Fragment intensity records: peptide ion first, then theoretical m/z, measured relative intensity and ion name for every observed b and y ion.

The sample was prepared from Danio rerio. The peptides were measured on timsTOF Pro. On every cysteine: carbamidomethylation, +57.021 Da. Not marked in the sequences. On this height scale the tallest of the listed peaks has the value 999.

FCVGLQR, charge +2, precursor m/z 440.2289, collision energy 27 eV
303.178;157 <y2>
308.106;207 <b2>
407.175;212 <b3>
416.262;258 <y3>
464.196;97 <b4>
473.283;999 <y4>
572.352;830 <y5>
732.382;529 <y6>

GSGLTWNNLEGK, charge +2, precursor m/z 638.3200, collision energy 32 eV
204.134;144 <y2>
315.166;187 <b4>
333.177;255 <y3>
416.214;250 <b5>
446.261;509 <y4>
560.304;125 <y5>
602.293;91 <b6>
674.347;720 <y6>
716.336;96 <b7>
860.426;577 <y7>
943.463;245 <b9>
961.474;999 <y8>
1074.558;168 <y9>
1129.527;154 <b11>
1131.579;226 <y10>

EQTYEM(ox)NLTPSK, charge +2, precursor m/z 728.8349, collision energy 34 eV
331.198;464 <y3>
359.156;125 <b3>
432.245;999 <y4>
651.262;419 <b5>
659.372;392 <y6>
935.450;223 <y8>
1098.514;277 <y9>
1199.561;410 <y10>

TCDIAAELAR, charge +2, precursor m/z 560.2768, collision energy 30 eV
262.086;420 <b2>
359.240;227 <y3>
377.113;999 <b3>
488.283;261 <y4>
490.197;136 <b4>
559.320;596 <y5>
561.234;153 <b5>
630.357;778 <y6>
632.271;68 <b6>
743.441;647 <y7>
858.468;482 <y8>
874.398;148 <b8>
1018.499;51 <y9>

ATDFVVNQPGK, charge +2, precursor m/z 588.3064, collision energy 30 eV
204.134;203 <y2>
288.119;324 <b3>
301.187;329 <y3>
429.246;247 <y4>
435.187;423 <b4>
534.256;165 <b5>
543.289;521 <y5>
633.324;999 <b6>
642.357;746 <y6>
741.425;533 <y7>
747.367;428 <b7>
875.426;236 <b8>
888.494;247 <y8>
972.479;110 <b9>
1003.521;220 <y9>

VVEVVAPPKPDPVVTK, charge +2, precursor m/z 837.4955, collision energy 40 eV
248.160;370 <y2>
328.187;999 <b3>
347.229;511 <y3>
427.255;684 <b4>
526.324;252 <b5>
543.350;543 <y5>
597.361;330 <b6>
658.377;181 <y6>
694.413;393 <b7>
755.430;409 <y7>
883.525;205 <y8>
980.578;205 <y9>
1077.630;220 <y10>
1131.641;205 <b11>
1148.667;71 <y11>
1247.736;299 <y12>
1327.762;189 <b13>

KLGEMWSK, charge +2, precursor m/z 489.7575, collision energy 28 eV
234.145;288 <y2>
242.186;382 <b2>
420.224;817 <y3>
428.250;206 <b4>
551.265;999 <y4>
559.291;229 <b5>
680.307;288 <y5>
737.329;940 <y6>
745.370;235 <b6>
832.402;300 <b7>
850.413;447 <y7>

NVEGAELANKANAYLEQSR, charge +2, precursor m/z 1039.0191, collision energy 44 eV
262.151;999 <y2>
343.161;375 <b3>
390.210;479 <y3>
471.220;749 <b5>
519.252;208 <y4>
600.262;437 <b6>
632.336;208 <y5>
713.346;500 <b7>
784.384;833 <b8>
795.400;520 <y6>
866.437;458 <y7>
980.480;708 <y8>
1051.517;270 <y9>
1293.655;500 <y11>
1364.692;395 <y12>
1687.829;187 <b16>

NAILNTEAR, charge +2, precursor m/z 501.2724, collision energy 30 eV
246.156;170 <y2>
299.171;183 <b3>
375.199;161 <y3>
412.255;48 <b4>
476.246;270 <y4>
526.298;39 <b5>
590.289;470 <y5>
703.373;999 <y6>
816.457;257 <y7>
827.426;141 <b8>
887.495;76 <y8>

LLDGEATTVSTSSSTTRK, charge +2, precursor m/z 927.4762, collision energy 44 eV
227.175;73 <b2>
303.214;260 <y2>
342.202;474 <b3>
399.224;158 <b4>
404.262;322 <y3>
505.309;62 <y4>
528.266;632 <b5>
592.341;68 <y5>
599.304;271 <b6>
679.373;401 <y6>
700.351;51 <b7>
766.405;655 <y7>
801.399;51 <b8>
867.453;700 <y8>
900.467;260 <b9>
954.485;999 <y9>
987.499;203 <b10>
1053.553;299 <y10>
1154.601;203 <y11>
1255.649;243 <y12>
1326.686;277 <y13>
1627.777;56 <y16>

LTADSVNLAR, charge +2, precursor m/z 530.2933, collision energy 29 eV
215.139;182 <b2>
246.156;182 <y2>
286.176;140 <b3>
359.240;152 <y3>
401.203;110 <b4>
473.283;619 <y4>
488.235;76 <b5>
572.352;353 <y5>
587.304;232 <b6>
659.383;916 <y6>
774.410;999 <y7>
845.448;562 <y8>
946.495;334 <y9>

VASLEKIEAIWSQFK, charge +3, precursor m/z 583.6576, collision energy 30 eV
258.145;999 <b3>
294.181;676 <y2>
371.229;533 <b4>
422.240;285 <y3>
435.750;457 <b8^2+>
500.271;247 <b5>
509.272;970 <y4>
561.303;552 <y9^2+>
625.351;571 <y10^2+>
628.366;438 <b6>
689.872;371 <y11^2+>
695.351;552 <y5>
741.451;95 <b7>
746.414;238 <y12^2+>
789.930;380 <y13^2+>
808.435;714 <y6>
825.448;257 <y14^2+>
870.493;95 <b8>
879.472;314 <y7>
941.530;86 <b9>
1008.515;390 <y8>
1054.614;143 <b10>
1121.599;124 <y9>
1249.694;314 <y10>

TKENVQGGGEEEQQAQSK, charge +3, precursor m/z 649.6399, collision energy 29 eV
345.182;250 <y6^2+>
359.193;278 <b3>
362.203;287 <y3>
379.196;398 <b7^2+>
433.241;194 <y4>
436.217;601 <b9^2+>
473.235;435 <b4>
474.225;185 <y8^2+>
500.738;759 <b10^2+>
561.299;481 <y5>
565.260;999 <b11^2+>
572.304;379 <b5>
624.279;416 <y12^2+>
629.781;305 <b12^2+>
689.358;83 <y6>
693.810;814 <b13^2+>
700.362;361 <b6>
757.384;185 <b7>
793.358;416 <b15^2+>
794.864;416 <y15^2+>
814.405;166 <b8>
818.400;601 <y7>
871.427;83 <b9>
900.903;398 <b17^2+>
923.432;83 <y17^2+>
947.443;185 <y8>
1000.469;166 <b10>
1133.507;92 <y10>
1247.550;92 <y12>

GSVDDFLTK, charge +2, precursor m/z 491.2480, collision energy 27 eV
248.160;694 <y2>
359.156;68 <b4>
361.245;529 <y3>
474.183;121 <b5>
508.313;340 <y4>
621.251;102 <b6>
623.340;878 <y5>
738.367;999 <y6>
837.435;354 <y7>
924.467;44 <y8>